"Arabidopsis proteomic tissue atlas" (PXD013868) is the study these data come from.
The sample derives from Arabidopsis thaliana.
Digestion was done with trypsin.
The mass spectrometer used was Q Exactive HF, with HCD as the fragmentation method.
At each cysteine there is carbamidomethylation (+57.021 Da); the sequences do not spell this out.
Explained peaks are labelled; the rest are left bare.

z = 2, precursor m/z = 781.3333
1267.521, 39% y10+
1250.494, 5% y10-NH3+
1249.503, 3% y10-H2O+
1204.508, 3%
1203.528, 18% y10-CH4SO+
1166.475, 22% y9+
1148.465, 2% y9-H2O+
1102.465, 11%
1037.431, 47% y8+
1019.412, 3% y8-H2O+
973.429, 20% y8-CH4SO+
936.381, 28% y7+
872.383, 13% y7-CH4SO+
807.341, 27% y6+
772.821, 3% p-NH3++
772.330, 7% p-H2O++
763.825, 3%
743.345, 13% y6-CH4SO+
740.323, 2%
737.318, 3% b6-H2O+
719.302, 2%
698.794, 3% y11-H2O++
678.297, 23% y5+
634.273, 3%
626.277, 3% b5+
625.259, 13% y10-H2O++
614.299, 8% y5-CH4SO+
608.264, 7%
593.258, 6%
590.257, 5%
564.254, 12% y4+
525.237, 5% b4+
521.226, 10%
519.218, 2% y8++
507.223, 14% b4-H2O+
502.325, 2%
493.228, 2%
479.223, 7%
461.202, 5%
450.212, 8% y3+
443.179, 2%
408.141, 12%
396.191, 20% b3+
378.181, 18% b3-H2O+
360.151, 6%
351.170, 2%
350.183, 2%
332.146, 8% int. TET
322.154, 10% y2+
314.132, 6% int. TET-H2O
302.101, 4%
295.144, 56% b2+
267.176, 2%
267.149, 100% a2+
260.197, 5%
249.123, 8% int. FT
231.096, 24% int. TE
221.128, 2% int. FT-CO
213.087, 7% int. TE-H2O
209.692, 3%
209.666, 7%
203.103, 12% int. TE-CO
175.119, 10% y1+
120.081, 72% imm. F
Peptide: FFTETEENNQM(ox)R [firm, 99%]
Theoretical neutral mass: 1560.6515 Da
Matched intensity: 86%
Bond coverage: 10 of 11
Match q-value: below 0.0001
Residues the ladder does not order: none